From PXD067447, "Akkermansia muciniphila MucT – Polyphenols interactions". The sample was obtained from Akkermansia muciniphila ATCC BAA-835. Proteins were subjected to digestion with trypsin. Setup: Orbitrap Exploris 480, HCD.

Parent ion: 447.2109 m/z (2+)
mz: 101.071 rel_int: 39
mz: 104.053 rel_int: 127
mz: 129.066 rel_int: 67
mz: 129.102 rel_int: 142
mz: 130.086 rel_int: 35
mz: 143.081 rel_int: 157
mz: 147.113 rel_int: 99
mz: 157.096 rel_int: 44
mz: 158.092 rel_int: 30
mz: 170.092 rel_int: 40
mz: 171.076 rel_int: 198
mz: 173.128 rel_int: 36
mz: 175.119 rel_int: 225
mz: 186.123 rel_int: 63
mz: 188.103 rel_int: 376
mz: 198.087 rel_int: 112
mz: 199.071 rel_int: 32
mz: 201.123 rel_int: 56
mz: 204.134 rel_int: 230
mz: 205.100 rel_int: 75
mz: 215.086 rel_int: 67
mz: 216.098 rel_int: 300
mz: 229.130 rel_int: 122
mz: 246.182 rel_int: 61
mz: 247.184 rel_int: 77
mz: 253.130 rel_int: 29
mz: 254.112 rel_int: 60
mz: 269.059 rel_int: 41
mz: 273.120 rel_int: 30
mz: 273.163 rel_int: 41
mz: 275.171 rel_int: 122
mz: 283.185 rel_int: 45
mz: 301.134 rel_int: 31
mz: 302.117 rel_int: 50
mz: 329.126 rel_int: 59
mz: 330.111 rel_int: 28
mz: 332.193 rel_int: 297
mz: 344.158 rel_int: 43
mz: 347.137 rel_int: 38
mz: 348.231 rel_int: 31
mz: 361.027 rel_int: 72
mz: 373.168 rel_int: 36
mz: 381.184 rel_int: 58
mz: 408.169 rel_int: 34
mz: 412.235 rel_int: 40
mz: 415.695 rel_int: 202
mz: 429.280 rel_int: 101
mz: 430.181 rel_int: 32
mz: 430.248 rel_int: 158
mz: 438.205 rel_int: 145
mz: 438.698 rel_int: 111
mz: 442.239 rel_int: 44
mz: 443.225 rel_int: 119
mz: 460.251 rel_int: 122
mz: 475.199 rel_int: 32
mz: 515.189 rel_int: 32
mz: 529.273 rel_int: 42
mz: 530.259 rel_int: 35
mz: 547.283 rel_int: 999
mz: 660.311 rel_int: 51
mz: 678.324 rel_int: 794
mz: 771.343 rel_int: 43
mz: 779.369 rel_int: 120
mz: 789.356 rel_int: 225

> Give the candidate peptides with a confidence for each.
- NTMSQGAGK [high, 99%]

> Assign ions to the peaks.
547.28  y6
678.32  y7
188.10  a2
216.10  b2
332.19  y4
204.13  y2
438.21  p-H2O++
129.10  y1-H2O
104.05  imm. M
275.17  y3
460.25  y5
779.37  y8
443.23  y5-NH3
198.09  b2-H2O
438.70  p-NH3++
147.11  y1
129.07  int. GA
186.12  y2-H2O
329.13  b3-H2O
381.18  y8-H2O++
660.31  y7-H2O
344.16  int. SQGA
529.27  y6-H2O
101.07  imm. Q
347.14  b3
530.26  y6-NH3
130.09  y1-NH3
199.07  b2-NH3
273.12  int. SQG
330.11  b3-NH3

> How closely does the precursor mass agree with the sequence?
Theory gives m/z 447.2109; the error is then 0.0 ppm.